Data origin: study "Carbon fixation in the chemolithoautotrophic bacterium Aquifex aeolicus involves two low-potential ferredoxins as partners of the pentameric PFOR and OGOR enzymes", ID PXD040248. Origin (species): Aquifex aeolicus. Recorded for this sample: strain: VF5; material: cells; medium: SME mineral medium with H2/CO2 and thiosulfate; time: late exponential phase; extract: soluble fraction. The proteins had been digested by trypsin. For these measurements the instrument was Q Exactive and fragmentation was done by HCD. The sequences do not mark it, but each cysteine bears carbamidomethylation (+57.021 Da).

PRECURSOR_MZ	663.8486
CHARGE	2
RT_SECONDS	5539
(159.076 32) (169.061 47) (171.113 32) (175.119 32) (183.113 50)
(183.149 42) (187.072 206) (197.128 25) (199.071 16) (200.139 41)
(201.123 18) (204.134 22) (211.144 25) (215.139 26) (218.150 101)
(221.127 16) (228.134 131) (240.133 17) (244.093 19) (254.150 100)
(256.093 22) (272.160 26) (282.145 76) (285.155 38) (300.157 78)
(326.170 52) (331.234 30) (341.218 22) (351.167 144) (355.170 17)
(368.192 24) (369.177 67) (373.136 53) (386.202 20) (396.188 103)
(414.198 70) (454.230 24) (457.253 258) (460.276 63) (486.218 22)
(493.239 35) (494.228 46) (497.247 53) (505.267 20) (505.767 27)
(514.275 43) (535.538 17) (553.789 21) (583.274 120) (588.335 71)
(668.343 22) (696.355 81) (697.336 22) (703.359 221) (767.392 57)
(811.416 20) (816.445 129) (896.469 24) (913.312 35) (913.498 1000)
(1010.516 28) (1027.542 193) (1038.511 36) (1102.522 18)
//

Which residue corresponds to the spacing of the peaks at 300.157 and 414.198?
The difference is 114.041, which corresponds to asparagine (N), residue mass 114.043.

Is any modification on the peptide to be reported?
Negative.

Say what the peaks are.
[(913.498, "y8"), (457.253, "y8++"), (703.359, "y6"), (187.072, "b2"), (1027.542, "y9"), (228.134, "int LN"), (816.445, "y7"), (583.274, "int PLDQE"), (396.188, "b4-H2O"), (218.150, "y2"), (696.355, "int PLDQEI"), (300.157, "b3"), (282.145, "b3-H2O"), (588.335, "y5"), (414.198, "b4"), (460.276, "y4"), (373.136, "int DQE"), (326.170, "int PLD"), (169.061, "b2-H2O"), (494.228, "b5-NH3"), (514.275, "y9++"), (183.149, "int PL-CO"), (200.139, "y2-H2O"), (285.155, "int GLN"), (493.239, "b5-H2O"), (159.076, "a2"), (171.113, "int GL"), (331.234, "y3"), (1010.516, "y9-NH3"), (505.767, "y9-NH3++"), (272.160, "a3"), (211.144, "int PL"), (454.230, "int PLDQ"), (896.469, "y8-NH3"), (486.218, "int LDQE"), (505.267, "y9-H2O++"), (386.202, "a4"), (244.093, "int DQ"), (201.123, "y2-NH3")]

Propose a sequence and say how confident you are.
1) EGLNPLDQEIAK, probability 99%

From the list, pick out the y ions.
y2, y3, y4, y5, y6, y7, y8 and y9.

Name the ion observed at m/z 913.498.
That's y8 at m/z 913.498, in other words the last 8 residues (PLDQEIAK), charge 1+.